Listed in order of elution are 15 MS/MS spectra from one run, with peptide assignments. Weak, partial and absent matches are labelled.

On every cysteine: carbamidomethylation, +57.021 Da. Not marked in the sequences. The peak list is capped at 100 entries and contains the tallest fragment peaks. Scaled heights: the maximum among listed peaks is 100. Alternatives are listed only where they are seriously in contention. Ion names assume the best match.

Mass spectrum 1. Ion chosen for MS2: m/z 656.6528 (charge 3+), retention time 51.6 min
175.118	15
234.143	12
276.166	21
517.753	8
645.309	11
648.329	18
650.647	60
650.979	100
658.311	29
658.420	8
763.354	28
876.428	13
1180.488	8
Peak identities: 175.12: y1, 276.17: y2, 517.75: y9++, 648.33: y5, 650.65: precursor-H2O+++, 650.98: precursor-NH3+++, 763.35: y6, 876.43: y7
Peptide call: QGVYRGSGESALDKDQ[Deamidated]TR
Confidence: fairly confident, 85%
Close rivals: something else (doubtful, 15%)
Modifications: deamidation on Q16
Precursor mass error: +1.1 ppm
Intensity explained: 79%
Residues whose order the peaks leave open: Q1-E9, S10-A11, K14-Q16

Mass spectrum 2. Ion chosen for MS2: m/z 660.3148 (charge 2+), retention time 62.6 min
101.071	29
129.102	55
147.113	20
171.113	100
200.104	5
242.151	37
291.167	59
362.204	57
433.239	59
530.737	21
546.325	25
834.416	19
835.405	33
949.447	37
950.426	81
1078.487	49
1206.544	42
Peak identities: 101.07: imm(Q), 129.10: y1-H2O, 147.11: y1, 171.11: b2, 200.10: internal-AAG, 242.15: b3, 291.17: y3, 362.20: y4, 433.24: y5, 530.74: y10-H2O++, 546.33: y6, 834.42: y8, 949.45: y9, 1078.49: y10, 1206.54: y12
Peptide call: LGAQ[Deamidated]DCQLAAGSK
Confidence: fairly confident, 85%
Close rivals: LGAQDCQ[Deamidated]LAAGSK (doubtful, 15%)
Too few site-determining ions to place the modification firmly.
Modifications: deamidation on Q4
Precursor mass error: -2.8 ppm
Intensity explained: 84%
Residues whose order the peaks leave open: C6-Q7, G11-S12

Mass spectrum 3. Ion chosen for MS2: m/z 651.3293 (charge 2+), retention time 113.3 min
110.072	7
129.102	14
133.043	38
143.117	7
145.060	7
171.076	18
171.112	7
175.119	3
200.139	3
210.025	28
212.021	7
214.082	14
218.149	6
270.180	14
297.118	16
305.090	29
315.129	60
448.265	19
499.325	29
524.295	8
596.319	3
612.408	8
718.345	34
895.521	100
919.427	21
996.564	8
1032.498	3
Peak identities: 129.10: y1-H2O, 133.04: imm(C(cam)), 145.06: b2, 200.14: y2-H2O, 218.15: y2, 305.09: b3, 448.27: y9++, 499.33: y5, 612.41: y6, 895.52: y9, 996.56: y10
Peptide call: SGCTPADLPALAK picked at isotope +1
Confidence: confident, 99%
Close rivals: n/a
Modifications: only the fixed ones
Intensity explained: 51%
Residues whose order the peaks leave open: S1-G2, P5-D7, P9-L11, A12-K13

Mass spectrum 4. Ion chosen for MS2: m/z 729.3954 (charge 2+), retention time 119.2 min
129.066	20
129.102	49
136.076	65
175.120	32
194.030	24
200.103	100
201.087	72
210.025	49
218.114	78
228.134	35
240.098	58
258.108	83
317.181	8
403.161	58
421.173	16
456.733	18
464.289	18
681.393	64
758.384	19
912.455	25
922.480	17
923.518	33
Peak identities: 136.08: imm(Y), 200.10: y2-H2O, 201.09: y2-NH3, 218.11: y2, 228.13: internal-VQ, 240.10: b2-H2O, 258.11: b2, 317.18: y3, 403.16: b3-H2O, 421.17: b3, 456.73: b8-H2O++, 464.29: internal-PGPLV, 681.39: y7, 758.38: b6-H2O, 912.46: b8-H2O, 923.52: y9
Peptide call: EQYLKNPGPLVQA picked at isotope +1
Confidence: confident, 99%
Close rivals: n/a
Modifications: none
Intensity explained: 80%
Residues whose order the peaks leave open: E1-Q2, K5-N6, P7-L10, Q12-A13

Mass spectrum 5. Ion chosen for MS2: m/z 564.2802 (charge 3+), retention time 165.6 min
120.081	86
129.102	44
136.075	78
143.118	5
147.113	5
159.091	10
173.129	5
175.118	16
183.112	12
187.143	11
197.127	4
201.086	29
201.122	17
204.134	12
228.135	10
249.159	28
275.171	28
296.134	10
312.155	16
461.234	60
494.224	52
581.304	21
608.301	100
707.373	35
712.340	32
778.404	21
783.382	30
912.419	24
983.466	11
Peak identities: 120.08: imm(F), 129.10: y1-H2O, 147.11: y1, 201.09: internal-AE, 204.13: y2, 275.17: y3, 296.13: b3, 461.23: y5, 581.30: b6, 608.30: y6, 707.37: y7, 712.34: b7, 778.40: y8, 783.38: b8, 912.42: b9, 983.47: b10
Peptide call: SAHITAMAEAVFGEAGK picked at isotope +1
Confidence: confident, 99%
Close rivals: n/a
Modifications: none
Intensity explained: 67%
Residues whose order the peaks leave open: S1-H3, I4-A6, G13-E14

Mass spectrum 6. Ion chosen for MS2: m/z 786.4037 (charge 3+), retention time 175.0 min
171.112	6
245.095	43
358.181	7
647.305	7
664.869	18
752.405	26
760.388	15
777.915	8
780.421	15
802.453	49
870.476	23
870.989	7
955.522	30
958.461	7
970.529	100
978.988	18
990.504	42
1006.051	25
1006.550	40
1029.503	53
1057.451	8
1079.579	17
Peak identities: 358.18: internal-PM[Oxidation]L, 647.31: y6, 760.39: y7, 958.46: b9, 970.53: y9, 1029.50: b10
Peptide call: TEVHYGSALAPM[Oxidation]LPILVSNDGR picked at isotope +1
Confidence: tentative, 60%
Close rivals: something else (tentative, 40%)

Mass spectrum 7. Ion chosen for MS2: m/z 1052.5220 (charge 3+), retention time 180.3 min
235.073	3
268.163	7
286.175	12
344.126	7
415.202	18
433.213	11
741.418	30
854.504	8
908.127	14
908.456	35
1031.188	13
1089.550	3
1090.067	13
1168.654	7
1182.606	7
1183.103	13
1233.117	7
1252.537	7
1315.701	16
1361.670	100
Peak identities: 235.07: internal-SM[Oxidation], 268.16: b3-H2O, 286.18: b3, 415.20: b4-H2O, 433.21: b4, 741.42: y7, 854.50: y8, 1089.55: y20++, 1168.65: y11, 1182.61: y22++, 1183.10: y22++ isotope, 1233.12: y23++, 1361.67: y25++
Peptide call: VVSM[Oxidation]PCTSVFDAQDAAYKQSVLPLEVGAR picked at isotope +1
Confidence: leaning, 70%
Close rivals: VVSM[Oxidation]PCTSVFDAQDAAYKQSVLPVEVAAR picked at isotope +1 (doubtful, 20%)
Different peptides fit this precursor.

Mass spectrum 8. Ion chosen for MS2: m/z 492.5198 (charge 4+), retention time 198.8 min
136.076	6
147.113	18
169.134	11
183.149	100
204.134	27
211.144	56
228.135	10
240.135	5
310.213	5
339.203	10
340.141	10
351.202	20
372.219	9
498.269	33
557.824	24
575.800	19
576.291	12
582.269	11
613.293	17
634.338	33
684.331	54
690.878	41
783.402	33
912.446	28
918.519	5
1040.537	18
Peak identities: 147.11: y1, 228.14: b2, 576.29: y9++
Peptide call: INLGGVFISEKRFNQDK picked at isotope +2
Confidence: tentative, 60%
Close rivals: something else (tentative, 40%)

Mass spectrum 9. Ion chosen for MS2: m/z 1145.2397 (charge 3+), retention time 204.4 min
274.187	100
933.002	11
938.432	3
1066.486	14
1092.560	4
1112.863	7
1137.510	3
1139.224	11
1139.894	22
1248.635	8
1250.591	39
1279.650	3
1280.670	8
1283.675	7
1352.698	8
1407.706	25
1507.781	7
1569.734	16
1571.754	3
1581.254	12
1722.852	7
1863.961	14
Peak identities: 274.19: y2, 933.00: y15++, 938.43: b9, 1066.49: b10, 1092.56: y18++, 1137.51: b11, 1139.22: precursor-H2O+++, 1248.64: y21++, 1250.59: b12, 1279.65: y10, 1352.70: y23++, 1507.78: y12, 1569.73: b15, 1571.75: b28-H2O++
Peptide call: LGSLDDEHAQAISMTPFIVQ[Deamidated]TEIQKQYDVR
Confidence: doubtful, 35%
Close rivals: LGSLDDEHAQAISMTPFIVQTEIQKQ[Deamidated]YDVR (doubtful, 25%); LGSLDDEHAQAISMTPFIVQTEIQ[Deamidated]KQYDVR (doubtful, 25%); something else (doubtful, 15%)
Too few site-determining ions to place the modification firmly.

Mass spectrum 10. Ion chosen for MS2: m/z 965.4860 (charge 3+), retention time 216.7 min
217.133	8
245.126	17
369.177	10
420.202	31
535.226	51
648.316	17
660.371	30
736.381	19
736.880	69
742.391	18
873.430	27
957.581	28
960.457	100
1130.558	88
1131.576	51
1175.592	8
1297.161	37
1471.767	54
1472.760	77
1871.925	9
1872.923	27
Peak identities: 742.39: y6, 873.43: y7, 960.46: y8, 1130.56: y10, 1297.16: y24++, 1871.93: y18, 1872.92: y18 isotope
Peptide call: AVEPFFTTKPMGQGTGLGLSMTYGFVR picked at isotope +2
Confidence: tentative, 60%
Close rivals: something else (tentative, 40%)

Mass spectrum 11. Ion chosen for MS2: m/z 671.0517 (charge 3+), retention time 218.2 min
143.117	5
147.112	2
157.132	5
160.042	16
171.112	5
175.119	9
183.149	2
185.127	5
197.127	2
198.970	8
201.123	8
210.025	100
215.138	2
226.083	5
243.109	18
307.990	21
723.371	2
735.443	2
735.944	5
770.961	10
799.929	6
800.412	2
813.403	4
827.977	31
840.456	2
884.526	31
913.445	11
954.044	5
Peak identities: 175.12: y1, 226.08: b2-NH3, 243.11: b2, 735.44: y13++, 735.94: y13++ isotope, 770.96: y14++, 827.98: y15++, 884.53: y16++
Peptide call: NQLNAELASLNALTLLRR picked at isotope +1
Confidence: fairly confident, 90%
Close rivals: n/a
Modifications: none
Intensity explained: 34%
Residues whose order the peaks leave open: N1-Q2, E6-R17

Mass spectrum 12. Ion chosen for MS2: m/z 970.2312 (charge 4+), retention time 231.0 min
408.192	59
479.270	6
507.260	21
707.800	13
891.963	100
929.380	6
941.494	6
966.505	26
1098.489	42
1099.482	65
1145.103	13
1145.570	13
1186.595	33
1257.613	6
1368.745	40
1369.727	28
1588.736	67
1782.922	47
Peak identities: 408.19: internal-PYF, 507.26: y8-NH3++, 891.96: y15++, 941.49: y16++, 1145.10: y19++, 1368.75: y11, 1588.74: b14, 1782.92: y15
Peptide call: AELTLEALHSACYEPYFVPESTPLQMQLLNFHK picked at isotope +1
Confidence: tentative, 60%
Close rivals: something else (tentative, 40%)

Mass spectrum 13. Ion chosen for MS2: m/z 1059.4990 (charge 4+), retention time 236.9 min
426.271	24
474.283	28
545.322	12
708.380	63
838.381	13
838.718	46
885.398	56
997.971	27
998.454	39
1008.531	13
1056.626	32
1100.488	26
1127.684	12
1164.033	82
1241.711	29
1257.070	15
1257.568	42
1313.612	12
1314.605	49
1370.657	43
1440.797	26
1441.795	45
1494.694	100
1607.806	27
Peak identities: 474.28: y3, 545.32: y4, 708.38: y5, 838.38: b20+++, 838.72: b20+++ isotope, 885.40: b14++, 997.97: b16++, 1008.53: y8, 1164.03: b19++, 1257.07: b20++, 1257.57: b20++ isotope, 1313.61: b21++, 1494.69: y13, 1607.81: y14
Peptide call: LYREEPALHEQDCQPQGFQWLIGDDAQNSVYAWLR picked at isotope +2
Confidence: fairly confident, 85%
Close rivals: something else (doubtful, 15%)
Modifications: only the fixed ones
Intensity explained: 62%
Residues whose order the peaks leave open: L1-Q14, P15-Q16, G17-Q19, G23-Q27, N28-V30, W33-R35

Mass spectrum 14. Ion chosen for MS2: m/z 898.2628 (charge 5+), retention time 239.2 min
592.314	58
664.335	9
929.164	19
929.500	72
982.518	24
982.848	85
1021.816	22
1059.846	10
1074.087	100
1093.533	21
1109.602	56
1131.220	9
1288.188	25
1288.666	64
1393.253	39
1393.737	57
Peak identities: 592.31: b7, 929.16: y23+++, 929.50: y23+++ isotope, 982.52: y24+++, 982.85: y24+++ isotope, 1074.09: y17++, 1109.60: y18++, 1288.19: y21++, 1393.25: y23++
Peptide call: AAAAHGIPFTMSTVSVCPIEEVAPAINRPMWFQLYVLKDR picked at isotope +1
Confidence: tentative, 60%
Close rivals: something else (tentative, 40%)

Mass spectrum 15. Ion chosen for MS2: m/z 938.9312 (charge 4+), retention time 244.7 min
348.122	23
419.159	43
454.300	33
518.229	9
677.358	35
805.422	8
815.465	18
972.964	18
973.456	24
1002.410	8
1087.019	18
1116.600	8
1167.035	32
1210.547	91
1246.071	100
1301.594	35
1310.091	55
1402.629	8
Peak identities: 348.12: internal-M[Oxidation]EA, 677.36: y6, 805.42: y7, 972.96: y17++, 1087.02: y19++, 1167.04: y20++, 1210.55: y21++, 1246.07: y22++, 1301.59: y23-NH3++, 1310.09: y23++
Peptide call: SM[Oxidation]EAVSYYAIQASCDLADERGAYETFQGSLWSK picked at isotope +3
Confidence: fairly confident, 85%
Close rivals: something else (doubtful, 15%)
Modifications: oxidation on M2
Intensity explained: 73%
Residues whose order the peaks leave open: S1-I10, D15-L16, A17-F26, G28-K33

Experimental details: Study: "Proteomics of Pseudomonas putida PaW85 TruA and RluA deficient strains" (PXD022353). The specimen is from Pseudomonas putida KT2440. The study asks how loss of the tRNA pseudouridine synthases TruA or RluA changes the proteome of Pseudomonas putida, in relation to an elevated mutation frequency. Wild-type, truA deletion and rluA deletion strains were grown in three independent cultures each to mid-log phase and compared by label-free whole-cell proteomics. Experimental condition: strain: PaW85 (KT2440 isogenic); material: whole cells; genotype: rluA deletion; medium: M9 glucose + casamino acids; time: mid-log phase. The enzyme used for digestion was trypsin. The measurements were made on LTQ Orbitrap XL.